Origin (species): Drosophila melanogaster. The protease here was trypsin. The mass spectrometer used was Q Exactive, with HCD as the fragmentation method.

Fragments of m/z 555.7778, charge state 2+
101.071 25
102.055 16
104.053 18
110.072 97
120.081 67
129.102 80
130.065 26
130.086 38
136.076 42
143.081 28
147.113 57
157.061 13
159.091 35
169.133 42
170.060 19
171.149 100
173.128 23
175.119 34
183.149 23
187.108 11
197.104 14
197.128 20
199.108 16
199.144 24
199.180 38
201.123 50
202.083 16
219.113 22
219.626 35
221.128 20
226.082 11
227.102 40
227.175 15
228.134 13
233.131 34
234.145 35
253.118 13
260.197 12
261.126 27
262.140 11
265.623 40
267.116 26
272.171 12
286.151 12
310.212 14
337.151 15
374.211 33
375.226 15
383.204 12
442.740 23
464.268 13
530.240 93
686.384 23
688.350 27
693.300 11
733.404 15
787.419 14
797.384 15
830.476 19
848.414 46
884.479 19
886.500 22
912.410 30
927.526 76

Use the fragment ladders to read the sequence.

The precursor appears at m/z 555.7778 with charge 2+; its neutral mass is 1109.541 Da.

Stepping through the y ions from the C-terminus, beginning from water plus a proton (19.018):
y1 147.113: +128.095 = K
y2 262.140: +115.027 = D
y3 375.226: +113.086 = L/I
y? 797.384: +422.158 = a stretch that the mass alone does not identify
y? 912.410: +115.026 = D
Step from the final y ion to the whole peptide (MH+): 198.14 = tentatively V + V

Result: [198.14]D[422.158]LDK, incomplete where a mass is shown. Read L as L or I.

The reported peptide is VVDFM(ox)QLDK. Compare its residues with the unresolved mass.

198.14 Da is VV, whose residues add up to 198.137.
422.158 Da is FM(ox)Q, whose residues add up to 422.162.
Total: 1109.543 Da calculated, 1109.541 Da from the precursor.

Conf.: 99%
Annotation:
imm Q	101.071
imm M	104.053
imm F	120.081
y1-H2O	129.102
y1-NH3	130.086
y1	147.113
a2	171.149
b2	199.144
y2	262.140
y3	375.226
y6	797.384
y7-CH4SO	848.414
y7	912.410